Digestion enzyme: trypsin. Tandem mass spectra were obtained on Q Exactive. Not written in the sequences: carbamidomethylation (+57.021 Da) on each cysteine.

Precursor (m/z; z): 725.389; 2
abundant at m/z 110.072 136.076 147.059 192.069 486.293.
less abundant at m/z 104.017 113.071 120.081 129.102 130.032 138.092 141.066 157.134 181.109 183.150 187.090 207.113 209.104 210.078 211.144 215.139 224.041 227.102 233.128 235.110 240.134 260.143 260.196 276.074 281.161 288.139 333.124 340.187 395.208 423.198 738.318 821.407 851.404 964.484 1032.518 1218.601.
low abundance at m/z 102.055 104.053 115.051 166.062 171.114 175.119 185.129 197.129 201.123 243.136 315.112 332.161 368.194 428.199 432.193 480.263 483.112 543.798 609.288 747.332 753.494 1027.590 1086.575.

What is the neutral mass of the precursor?
1448.763 Da = 2 × (m/z − 1.00728).

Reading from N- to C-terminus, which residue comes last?
Lysine (K)

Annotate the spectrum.
102.06 → immonium E
110.07 → immonium H
129.10 → y1-H2O
260.20 → y2
423.20 → b4
486.29 → y4
609.29 → b5
738.32 → b6
851.40 → b7
964.48 → b8
1027.59 → y8

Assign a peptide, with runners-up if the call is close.
VDAHWELIPEIK 99%

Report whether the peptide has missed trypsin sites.
Missed cleavages: none.

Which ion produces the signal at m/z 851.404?
Identity of m/z 851.404: b7 - the first 7 residues (VDAHWEL), charge 1+.